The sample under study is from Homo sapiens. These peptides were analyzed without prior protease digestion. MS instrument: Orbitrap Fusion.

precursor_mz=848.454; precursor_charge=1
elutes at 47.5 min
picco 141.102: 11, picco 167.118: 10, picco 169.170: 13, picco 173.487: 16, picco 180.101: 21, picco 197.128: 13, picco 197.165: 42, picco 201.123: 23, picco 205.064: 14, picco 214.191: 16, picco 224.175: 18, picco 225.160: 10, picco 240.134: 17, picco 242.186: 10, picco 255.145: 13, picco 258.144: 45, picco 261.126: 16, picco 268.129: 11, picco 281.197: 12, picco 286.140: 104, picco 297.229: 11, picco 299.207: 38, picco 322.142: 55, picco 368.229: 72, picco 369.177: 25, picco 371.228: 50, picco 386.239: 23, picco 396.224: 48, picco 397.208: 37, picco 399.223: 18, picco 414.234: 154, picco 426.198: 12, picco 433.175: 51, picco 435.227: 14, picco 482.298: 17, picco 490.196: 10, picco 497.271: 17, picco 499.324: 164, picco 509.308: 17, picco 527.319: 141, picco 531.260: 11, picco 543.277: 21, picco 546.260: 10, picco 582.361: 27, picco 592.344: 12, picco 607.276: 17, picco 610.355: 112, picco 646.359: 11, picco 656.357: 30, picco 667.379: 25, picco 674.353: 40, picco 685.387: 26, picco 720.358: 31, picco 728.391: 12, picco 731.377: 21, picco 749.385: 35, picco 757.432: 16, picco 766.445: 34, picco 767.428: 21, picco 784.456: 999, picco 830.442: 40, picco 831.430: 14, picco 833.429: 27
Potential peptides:
- KLGDIM(+15.99)GV [high]
Mods: oxidation on M6
Elemental formula: C36H65N9O12S
Calculated mass: 847.4473 Da
Intensity explained: 78%
Bonds covered: 7 of 7
Protein match: Pre-mRNA-splicing factor ATP-dependent RNA helicase PRP16 (DHX38, Q92620)
Protein positions: 474-481
Order not shown by the fragments: none
Interpreted peaks:
214.191 a2
242.186 b2
258.144 y3-CH4SO
286.140 LGD internal
299.207 b3
322.142 y3
371.228 y4-CH4SO
386.239 a4
396.224 b4-H2O
397.208 b4-NH3
399.223 LGDI internal
414.234 b4
433.175 GDIM(+15.99) internal
435.227 y4
499.324 a5
509.308 b5-H2O
527.319 b5
543.277 y6-CH4SO
607.276 y6
610.355 b6-CH4SO
646.359 a6
656.357 y7-CH4SO
667.379 b7-CH4SO
674.353 b6
720.358 y7
731.377 b7
784.456 precursor-CH4SO
830.442 precursor-H2O
831.430 precursor-NH3